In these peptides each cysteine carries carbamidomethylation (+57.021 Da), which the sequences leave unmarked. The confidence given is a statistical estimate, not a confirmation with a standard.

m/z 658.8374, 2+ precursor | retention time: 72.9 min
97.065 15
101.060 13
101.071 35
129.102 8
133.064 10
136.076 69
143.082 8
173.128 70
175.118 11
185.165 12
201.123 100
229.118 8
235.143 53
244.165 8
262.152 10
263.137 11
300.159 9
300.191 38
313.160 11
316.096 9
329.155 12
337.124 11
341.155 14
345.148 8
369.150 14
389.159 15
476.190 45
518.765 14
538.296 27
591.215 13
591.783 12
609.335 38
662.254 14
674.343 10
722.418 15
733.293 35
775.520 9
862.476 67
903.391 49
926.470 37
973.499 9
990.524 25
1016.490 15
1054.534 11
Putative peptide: VYQGM[+15.9949]LALYSR
Conf.: very strong
Modifications: oxidation on M5
Chemical formula: C59H93N15O17S
Precursor mass error: +0.6 ppm
Explained intensity: 39%
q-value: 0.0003
Protein's organism: Chlamydomonas reinhardtii
Measured neutral mass: 1315.660 Da
Order not fixed by the main ion series: V1-Y2, G4-M5, L8-Y9
Fragment assignments: [(175.118, "y(1)"), (262.152, "y(2)"), (538.296, "y(4)"), (609.335, "y(5)"), (722.418, "y(6)"), (926.470, "y(8)"), (1054.534, "y(9)"), (263.137, "b(2)"), (862.476, "y(8)-CH4SO"), (518.765, "y(9)-H2O++"), (235.143, "a(2)"), (101.071, "imm. Q"), (136.076, "imm. Y")]

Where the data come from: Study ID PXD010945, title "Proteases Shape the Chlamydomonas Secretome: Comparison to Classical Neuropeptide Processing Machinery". The sample comes from Chlamydomonas reinhardtii. The sample was digested using trypsin. Run on Orbitrap Fusion.